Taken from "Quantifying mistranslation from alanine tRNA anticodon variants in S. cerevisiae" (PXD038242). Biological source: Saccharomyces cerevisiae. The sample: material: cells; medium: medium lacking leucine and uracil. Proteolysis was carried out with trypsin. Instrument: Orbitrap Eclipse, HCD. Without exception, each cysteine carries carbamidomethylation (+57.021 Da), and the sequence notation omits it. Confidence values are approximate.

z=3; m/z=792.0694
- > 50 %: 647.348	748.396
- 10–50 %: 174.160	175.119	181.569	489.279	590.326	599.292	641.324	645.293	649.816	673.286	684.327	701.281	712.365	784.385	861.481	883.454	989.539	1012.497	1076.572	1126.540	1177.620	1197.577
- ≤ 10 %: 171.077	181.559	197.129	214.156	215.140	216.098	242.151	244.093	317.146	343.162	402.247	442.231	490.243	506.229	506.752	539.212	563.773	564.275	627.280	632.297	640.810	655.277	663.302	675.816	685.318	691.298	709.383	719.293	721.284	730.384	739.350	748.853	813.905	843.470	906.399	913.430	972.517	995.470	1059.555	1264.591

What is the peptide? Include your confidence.
1. VPVGNSTEVENATSQLTGTSGK(+42.01)R	95%

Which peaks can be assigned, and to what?
175.119: y1 | 197.129: b2 | 214.156: int. QL-CO | 215.140: int. LT | 216.098: int. SQ | 242.151: int. QL | 244.093: int. EN | 317.146: int. TSQ | 343.162: int. VEN | 402.247: y3 | 489.279: y4 | 590.326: y5 | 647.348: y6 | 730.384: y7-H2O | 748.396: y7 | 784.385: b8 | 843.470: y8-H2O | 861.481: y8 | 883.454: b9 | 972.517: y9-NH3 | 989.539: y9 | 995.470: b10-NH3 | 1012.497: b10 | 1059.555: y10-NH3 | 1076.572: y10 | 1126.540: b11 | 1177.620: y11 | 1197.577: b12

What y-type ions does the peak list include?
y1, y3, y4, y5, y6, y7, y8, y9, y10 and y11.

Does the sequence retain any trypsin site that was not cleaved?
It has none.

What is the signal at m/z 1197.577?
The peak at m/z 1197.577 comes from b12, that is, the first 12 residues (VPVGNSTEVENA), charge 1+.